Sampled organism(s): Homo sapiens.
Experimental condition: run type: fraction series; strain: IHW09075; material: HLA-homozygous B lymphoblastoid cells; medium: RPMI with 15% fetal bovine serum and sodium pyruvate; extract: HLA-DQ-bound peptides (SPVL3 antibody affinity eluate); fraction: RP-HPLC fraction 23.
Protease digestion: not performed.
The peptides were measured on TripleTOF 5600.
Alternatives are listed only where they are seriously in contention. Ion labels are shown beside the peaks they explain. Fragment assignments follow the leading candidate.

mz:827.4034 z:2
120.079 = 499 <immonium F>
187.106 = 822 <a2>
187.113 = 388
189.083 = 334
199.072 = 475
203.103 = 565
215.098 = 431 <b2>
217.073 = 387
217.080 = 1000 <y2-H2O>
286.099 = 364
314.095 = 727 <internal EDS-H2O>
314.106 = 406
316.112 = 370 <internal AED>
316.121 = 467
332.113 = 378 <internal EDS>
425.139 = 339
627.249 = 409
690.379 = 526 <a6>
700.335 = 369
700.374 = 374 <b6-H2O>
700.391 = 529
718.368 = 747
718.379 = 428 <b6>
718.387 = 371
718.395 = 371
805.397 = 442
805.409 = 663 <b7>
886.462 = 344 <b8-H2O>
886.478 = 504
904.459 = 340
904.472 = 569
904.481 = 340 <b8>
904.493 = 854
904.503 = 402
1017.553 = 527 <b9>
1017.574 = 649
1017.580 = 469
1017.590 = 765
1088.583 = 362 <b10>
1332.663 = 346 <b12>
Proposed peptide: DVFDKLSVIAEDSES 0.99
Modified residues: none
Calculated mass: 1652.7781 Da
Mass error: +8.5 ppm
Cleavages seen: 7 of 14
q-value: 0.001
Measured neutral mass: 1652.792 Da
Stretches of unproven order: D1-V2, F3-L6, E11-D12, S13-S15